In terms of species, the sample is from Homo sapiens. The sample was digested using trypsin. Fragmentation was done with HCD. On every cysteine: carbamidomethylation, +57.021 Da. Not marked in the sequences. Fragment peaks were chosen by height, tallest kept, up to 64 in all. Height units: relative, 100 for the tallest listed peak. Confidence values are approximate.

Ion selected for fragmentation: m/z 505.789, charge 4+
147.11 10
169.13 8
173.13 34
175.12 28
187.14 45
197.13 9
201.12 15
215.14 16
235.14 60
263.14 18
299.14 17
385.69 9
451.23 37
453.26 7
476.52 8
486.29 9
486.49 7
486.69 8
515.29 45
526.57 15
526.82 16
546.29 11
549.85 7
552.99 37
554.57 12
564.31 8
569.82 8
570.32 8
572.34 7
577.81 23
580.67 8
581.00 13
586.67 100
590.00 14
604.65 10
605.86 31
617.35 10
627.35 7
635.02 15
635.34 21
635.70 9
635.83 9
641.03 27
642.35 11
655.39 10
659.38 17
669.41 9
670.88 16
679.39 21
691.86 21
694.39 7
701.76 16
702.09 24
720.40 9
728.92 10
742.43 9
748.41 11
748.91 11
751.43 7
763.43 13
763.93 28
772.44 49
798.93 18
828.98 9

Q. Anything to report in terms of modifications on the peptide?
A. No modification to report.

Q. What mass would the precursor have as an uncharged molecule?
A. First m/z − 1.00728, then × 4: 2019.127 Da.

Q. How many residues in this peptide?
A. It contains 19 residues.

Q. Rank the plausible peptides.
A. VYTLSVSGDRLIVGTAGRR
Confidence in the match: 99%

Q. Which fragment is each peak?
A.
175.12: y1
617.35: y6
549.85: y10^2
679.39: y13^2
453.26: y13^3
728.92: y14^2
486.29: y14^3
772.44: y15^2
515.29: y15^3
828.98: y16^2
552.99: y16^3
586.67: y17^3
641.03: y18^3
263.14: b2
670.88: y13-17^2
720.40: y14-17^2
763.43: y15-18^2
763.93: y15-17^2
546.29: b5-18
235.14: a2
173.13: int(LS-28)
187.14: int(TL-28)
197.13: int(TL-18)
201.12: int(LS)
215.14: int(TL)